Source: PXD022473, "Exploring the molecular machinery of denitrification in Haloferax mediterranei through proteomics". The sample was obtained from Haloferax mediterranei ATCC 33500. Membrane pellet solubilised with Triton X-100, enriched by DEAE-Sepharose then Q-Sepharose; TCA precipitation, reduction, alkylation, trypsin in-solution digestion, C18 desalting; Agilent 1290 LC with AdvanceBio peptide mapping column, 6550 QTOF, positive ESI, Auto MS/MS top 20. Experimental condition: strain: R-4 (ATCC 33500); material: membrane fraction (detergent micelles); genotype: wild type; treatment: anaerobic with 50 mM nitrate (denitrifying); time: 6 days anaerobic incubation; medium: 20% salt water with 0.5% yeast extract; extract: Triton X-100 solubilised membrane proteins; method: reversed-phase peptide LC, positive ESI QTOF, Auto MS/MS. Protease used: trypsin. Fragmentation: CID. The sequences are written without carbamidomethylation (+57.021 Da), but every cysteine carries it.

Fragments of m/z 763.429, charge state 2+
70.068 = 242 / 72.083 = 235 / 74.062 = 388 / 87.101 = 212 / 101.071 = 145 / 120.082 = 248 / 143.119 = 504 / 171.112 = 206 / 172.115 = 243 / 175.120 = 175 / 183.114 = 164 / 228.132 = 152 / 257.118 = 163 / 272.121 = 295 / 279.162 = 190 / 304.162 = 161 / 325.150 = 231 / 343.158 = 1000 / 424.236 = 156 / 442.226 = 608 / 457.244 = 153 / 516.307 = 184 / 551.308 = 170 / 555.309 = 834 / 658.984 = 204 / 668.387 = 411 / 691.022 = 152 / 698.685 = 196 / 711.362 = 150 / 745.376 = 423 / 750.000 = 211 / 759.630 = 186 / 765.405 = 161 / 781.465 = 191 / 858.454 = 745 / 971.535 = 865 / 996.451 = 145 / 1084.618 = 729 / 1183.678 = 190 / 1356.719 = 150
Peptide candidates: {"AVGDVILINDVIER": "very strong, 99%"}
PTMs: none
Molecular formula: C67H116N18O22
Theoretical neutral mass: 1524.8512 Da
Matched intensity: 67%
Bonds covered: 10 of 13
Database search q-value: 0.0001
Protein match: Photosystem reaction center subunit H (HFX_1783, I3R5H7)
Observed mass: 1524.843 Da
Fragment matches: 343.158 [b4], 971.535 [y8], 555.309 [b6], 858.454 [y7], 1084.618 [y9], 442.226 [b5], 143.119 [a2], 745.376 [y6], 668.387 [b7], 272.121 [internal VGD], 72.083 [V immonium], 325.150 [b4-H2O], 171.112 [b2], 781.465 [b8], 1183.678 [y10], 516.307 [y4], 175.120 [y1], 304.162 [y2], 228.132 [b3]